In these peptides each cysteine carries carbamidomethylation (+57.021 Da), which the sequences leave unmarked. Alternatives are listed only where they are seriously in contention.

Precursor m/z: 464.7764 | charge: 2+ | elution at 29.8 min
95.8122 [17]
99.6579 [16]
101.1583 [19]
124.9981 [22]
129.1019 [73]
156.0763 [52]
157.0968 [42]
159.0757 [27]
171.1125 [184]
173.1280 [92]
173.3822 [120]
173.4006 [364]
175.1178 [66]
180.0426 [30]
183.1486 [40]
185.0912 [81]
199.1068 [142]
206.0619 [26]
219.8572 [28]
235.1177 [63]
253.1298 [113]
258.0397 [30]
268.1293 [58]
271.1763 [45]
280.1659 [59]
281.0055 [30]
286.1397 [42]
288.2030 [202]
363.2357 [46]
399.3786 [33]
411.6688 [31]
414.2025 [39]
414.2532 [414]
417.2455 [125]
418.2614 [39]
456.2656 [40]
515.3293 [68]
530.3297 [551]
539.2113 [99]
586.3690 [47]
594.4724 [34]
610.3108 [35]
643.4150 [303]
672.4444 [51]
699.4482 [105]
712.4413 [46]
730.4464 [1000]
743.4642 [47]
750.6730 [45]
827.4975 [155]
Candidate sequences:
1) TPSIIELR [99%]
Modifications: none
Chemical formula: C41H73N11O13
Calculated monoisotopic mass: 927.5389 Da
Share of listed intensity explained: 64%
Species: Ferrimicrobium acidiphilum
Precursor neutral mass: 927.538 Da
Order not fixed by the main ion series: none
Peak annotations: 157.0968 int(PS-CO); 171.1125 a(2); 175.1178 y(1); 185.0912 int(PS); 199.1068 b(2); 268.1293 b(3)-H2O; 271.1763 y(2)-NH3; 286.1397 b(3); 288.2030 y(2); 414.2532 y(7)++; 417.2455 y(3); 456.2656 precursor-NH3++; 530.3297 y(4); 643.4150 y(5); 712.4413 y(6)-H2O; 730.4464 y(6); 827.4975 y(7)

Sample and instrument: Species sampled: Ferrimicrobium acidiphilum DSM 19497. The sample: run type: fraction series; strain: DSM 19497; material: cells; fraction: basic reverse phase fraction 08. Proteolysis: trypsin. Mass spectrometer Orbitrap Fusion, fragmentation HCD.